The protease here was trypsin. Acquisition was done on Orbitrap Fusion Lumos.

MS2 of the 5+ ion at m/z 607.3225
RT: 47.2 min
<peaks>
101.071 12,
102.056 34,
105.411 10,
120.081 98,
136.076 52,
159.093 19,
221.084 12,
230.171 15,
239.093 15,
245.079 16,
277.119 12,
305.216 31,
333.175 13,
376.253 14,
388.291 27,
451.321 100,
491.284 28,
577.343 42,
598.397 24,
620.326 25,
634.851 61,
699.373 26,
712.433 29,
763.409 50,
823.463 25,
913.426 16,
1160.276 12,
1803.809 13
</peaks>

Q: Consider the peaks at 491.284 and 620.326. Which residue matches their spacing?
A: With a residue mass of 129.043, glutamate (E) matches the gap of 129.042.

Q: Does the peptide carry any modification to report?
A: Yes. What should be reported: a TMTpro tag on the N-terminus, a TMTpro tag on K5 and a TMTpro tag on K17.

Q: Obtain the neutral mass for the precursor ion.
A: 3031.576 Da [(m/z − 1.00728) × 5].

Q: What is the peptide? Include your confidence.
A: [+304.2071]-ADETK[+304.2071]DEQFEEYVQNFK[+304.2071], 0.99

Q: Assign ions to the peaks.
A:
mz,ion
101.071,immonium Q
102.056,immonium E
120.081,immonium F
136.076,immonium Y
245.079,int DE
277.119,int FE
305.216,tag ion
376.253,b1
451.321,y1
491.284,b2
577.343,b5²⁺
598.397,y2
620.326,b3
634.851,b6²⁺
699.373,b7²⁺
712.433,y3
763.409,b8²⁺
823.463,y4-NH3

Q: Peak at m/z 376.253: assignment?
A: Ion b1 is the peak at m/z 376.253: the first residue (A), charge 1+.

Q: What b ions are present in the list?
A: b1, b2, b3, b5, b6, b7 and b8.

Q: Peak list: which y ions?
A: y1, y2 and y3.